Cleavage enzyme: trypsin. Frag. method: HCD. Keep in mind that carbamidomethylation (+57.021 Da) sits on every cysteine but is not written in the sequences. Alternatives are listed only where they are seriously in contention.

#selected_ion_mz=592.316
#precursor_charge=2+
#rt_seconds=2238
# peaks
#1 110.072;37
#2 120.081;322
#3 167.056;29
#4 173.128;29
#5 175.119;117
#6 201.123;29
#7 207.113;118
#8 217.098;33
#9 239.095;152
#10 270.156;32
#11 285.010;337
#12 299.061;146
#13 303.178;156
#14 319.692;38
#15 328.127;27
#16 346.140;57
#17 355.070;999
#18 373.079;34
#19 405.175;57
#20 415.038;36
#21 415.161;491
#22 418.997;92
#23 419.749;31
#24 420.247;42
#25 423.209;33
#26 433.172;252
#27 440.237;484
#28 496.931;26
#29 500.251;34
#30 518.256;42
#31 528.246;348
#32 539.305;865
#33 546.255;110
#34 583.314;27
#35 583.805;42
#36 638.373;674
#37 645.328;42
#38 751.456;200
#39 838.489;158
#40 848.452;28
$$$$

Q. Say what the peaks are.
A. y1 (175.119), y2 (303.178), y3 (440.237), y4 (539.305), y5 (638.373), y5++ (319.692), y6 (751.456), y7 (838.489), y7++ (419.749), b3 (346.140), b4 (433.172), b5 (546.255), b6 (645.328), y3-NH3 (423.209), b3-H2O (328.127), b4-H2O (415.161), b5-H2O (528.246), a4 (405.175), parent-H2O++ (583.314), parent-NH3++ (583.805), int SL-CO (173.128), int SL (201.123), immonium H (110.072), immonium F (120.081)

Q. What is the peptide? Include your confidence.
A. [Gln->pyro-Glu]-QSFSLVVHQR - 0.99